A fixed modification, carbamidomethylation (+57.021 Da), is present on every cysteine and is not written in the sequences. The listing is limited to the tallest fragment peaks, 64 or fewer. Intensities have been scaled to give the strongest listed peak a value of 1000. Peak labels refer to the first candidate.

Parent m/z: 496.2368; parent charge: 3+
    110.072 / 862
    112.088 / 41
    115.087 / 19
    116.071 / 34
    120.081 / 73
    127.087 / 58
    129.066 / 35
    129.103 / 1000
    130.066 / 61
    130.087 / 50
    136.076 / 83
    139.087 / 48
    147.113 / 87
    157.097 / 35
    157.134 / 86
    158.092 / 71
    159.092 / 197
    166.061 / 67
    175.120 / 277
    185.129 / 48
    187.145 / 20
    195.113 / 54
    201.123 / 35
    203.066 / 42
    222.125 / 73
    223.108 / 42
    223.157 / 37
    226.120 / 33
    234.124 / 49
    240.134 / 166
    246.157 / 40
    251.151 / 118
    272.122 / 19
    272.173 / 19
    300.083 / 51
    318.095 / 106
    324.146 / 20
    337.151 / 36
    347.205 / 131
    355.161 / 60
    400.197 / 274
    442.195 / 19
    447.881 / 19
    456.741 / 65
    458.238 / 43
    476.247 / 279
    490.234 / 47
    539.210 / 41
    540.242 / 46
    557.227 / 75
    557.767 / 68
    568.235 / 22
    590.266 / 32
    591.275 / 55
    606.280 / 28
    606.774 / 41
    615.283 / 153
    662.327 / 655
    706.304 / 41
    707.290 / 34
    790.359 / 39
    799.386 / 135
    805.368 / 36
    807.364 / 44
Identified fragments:
110.072: imm H
112.088: imm R-NH3
158.092: y1-NH3
159.092: imm W
175.120: y1
203.066: DS internal
223.157: LH-CO internal
240.134: b2-H2O
246.157: y2
251.151: LH internal
300.083: DSD-H2O internal
318.095: DSD internal
324.146: HW internal
347.205: y3
355.161: b3-H2O
400.197: y6 2+
442.195: b4-H2O
456.741: y7 2+
458.238: y4-H2O
476.247: y4
490.234: parent-H2O 3+
557.227: b5-H2O
557.767: y9 2+
606.280: y10-H2O 2+
606.774: y10-NH3 2+
615.283: y10 2+
662.327: y5
799.386: y6
807.364: b7-H2O
Possible identities:
1. EKDSDLHWETAR (firm)
Modified residues: none
Elemental formula: C63H95N19O23
Precursor error: +2.5 ppm
Backbone bonds with an ion: 9 of 11
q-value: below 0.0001
Protein's organism: Mus musculus
Precursor neutral mass: 1485.689 Da
Residues the ladder does not order: E1-K2, S4-D5

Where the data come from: Taxon: Mus musculus. Proteolytic enzyme: trypsin. Instrument of acquisition: Q Exactive.